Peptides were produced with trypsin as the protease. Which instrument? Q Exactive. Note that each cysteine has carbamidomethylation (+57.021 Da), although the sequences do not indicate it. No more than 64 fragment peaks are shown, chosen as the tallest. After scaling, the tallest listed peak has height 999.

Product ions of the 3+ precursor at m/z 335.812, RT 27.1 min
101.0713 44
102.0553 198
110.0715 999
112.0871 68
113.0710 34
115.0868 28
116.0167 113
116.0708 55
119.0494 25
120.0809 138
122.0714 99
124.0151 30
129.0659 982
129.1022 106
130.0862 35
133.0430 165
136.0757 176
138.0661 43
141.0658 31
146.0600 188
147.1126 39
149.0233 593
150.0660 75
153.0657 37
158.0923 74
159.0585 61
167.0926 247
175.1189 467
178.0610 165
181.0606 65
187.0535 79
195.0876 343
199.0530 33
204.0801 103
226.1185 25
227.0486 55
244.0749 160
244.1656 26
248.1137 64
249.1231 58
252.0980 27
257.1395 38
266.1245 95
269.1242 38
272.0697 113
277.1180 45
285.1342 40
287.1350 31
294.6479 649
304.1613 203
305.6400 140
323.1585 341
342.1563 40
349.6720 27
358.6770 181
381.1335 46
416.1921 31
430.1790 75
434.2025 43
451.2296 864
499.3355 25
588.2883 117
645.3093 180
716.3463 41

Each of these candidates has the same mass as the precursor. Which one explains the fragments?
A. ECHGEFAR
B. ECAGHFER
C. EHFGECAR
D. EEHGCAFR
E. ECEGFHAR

Candidate B: ECAGHFER.

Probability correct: 99%
Labelled peaks: 110.07 = immonium H, 129.07 = int AG, 451.23 = y3, 294.65 = y4++, 175.12 = y1, 195.09 = int GH, 323.16 = y5++, 167.09 = int GH-CO, 304.16 = y2, 102.06 = a1, 358.68 = y6++, 645.31 = y5, 133.04 = immonium C(cam), 120.08 = immonium F, 588.29 = y4, 272.07 = b2-H2O, 266.12 = int AGH, 430.18 = y7-NH3++, 158.09 = y1-NH3, 112.09 = immonium R-NH3, 249.12 = int FE-CO, 277.12 = int FE, 101.07 = int AG-CO, 434.20 = y3-NH3, 716.35 = y6, 285.13 = int HF, 342.16 = int GHF, 257.14 = int HF-CO, 287.14 = y2-NH3, 349.67 = y6-H2O++, 226.12 = y3++